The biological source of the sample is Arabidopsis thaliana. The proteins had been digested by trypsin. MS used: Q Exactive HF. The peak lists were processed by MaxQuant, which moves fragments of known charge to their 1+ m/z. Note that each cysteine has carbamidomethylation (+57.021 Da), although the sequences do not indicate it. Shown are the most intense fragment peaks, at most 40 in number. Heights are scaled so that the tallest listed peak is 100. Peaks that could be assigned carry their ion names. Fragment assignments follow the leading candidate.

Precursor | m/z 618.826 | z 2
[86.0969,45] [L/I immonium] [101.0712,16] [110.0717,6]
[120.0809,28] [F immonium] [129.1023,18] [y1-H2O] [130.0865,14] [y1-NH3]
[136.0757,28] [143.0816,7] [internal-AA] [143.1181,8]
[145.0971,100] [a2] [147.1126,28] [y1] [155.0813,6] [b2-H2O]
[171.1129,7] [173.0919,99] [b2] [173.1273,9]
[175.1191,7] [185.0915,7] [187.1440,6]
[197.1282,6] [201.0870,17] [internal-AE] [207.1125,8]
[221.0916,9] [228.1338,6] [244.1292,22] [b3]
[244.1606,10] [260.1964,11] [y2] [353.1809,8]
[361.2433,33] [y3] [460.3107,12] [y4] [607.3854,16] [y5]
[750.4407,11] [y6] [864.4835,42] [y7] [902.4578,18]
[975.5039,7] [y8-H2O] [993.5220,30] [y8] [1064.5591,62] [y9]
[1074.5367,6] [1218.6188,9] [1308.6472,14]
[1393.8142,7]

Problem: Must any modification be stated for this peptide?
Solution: Yes, list methylation on E6.

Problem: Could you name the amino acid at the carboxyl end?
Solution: Lysine, K.

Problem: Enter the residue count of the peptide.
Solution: Number of residues: 11.

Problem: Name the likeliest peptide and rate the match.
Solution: TAAENE(+14.02)FVTLK, probability 90%